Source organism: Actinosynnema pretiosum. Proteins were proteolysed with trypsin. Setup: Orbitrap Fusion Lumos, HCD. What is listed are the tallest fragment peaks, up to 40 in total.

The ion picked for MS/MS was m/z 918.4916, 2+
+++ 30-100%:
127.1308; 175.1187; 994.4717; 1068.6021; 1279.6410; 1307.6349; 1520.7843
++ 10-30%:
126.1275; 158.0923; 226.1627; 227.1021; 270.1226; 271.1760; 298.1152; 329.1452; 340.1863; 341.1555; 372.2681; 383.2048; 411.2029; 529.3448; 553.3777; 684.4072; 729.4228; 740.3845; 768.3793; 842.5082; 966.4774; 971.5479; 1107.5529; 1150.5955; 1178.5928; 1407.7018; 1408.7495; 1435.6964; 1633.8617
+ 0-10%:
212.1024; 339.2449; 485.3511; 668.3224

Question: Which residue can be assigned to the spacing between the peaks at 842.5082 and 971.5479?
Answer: gap=129.0397; residue=glutamate (E); residue mass=129.0426

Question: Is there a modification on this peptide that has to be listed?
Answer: Yes. What should be reported: cyclisation to pyroglutamate on the N-terminus.

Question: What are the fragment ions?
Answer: 1068.6021 is y9 | 175.1187 is y1 | 1307.6349 is b11 | 994.4717 is b8 | 1279.6410 is a11 | 842.5082 is y7 | 529.3448 is y4 | 768.3793 is b6 | 729.4228 is y6 | 227.1021 is internal PE | 1407.7018 is a12 | 1178.5928 is b10 | 1435.6964 is b12 | 1107.5529 is b9 | 411.2029 is b3 | 1150.5955 is a10 | 966.4774 is a8 | 1408.7495 is y12-NH3 | 270.1226 is a2 | 298.1152 is b2 | 971.5479 is y8 | 340.1863 is internal PEI | 271.1760 is y2-NH3 | 740.3845 is a6 | 383.2048 is a3 | 329.1452 is internal AEQ | 158.0923 is y1-NH3 | 668.3224 is internal PEIAEQ

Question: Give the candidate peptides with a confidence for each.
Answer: (pyro)-QWISNRPEIAEQLLR, 0.99

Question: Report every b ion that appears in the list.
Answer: b2, b3, b6, b8, b9, b10, b11 and b12.

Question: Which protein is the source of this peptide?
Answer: CRP-like cAMP-activated global transcriptional regulator (KCV87_19255, A0AA45R1H1), residues 111 to 125.

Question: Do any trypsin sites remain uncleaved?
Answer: No, none.

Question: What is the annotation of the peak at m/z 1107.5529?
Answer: The annotation at m/z 1107.5529 is b9, which stands for the first 9 residues (QWISNRPEI), charge 1+.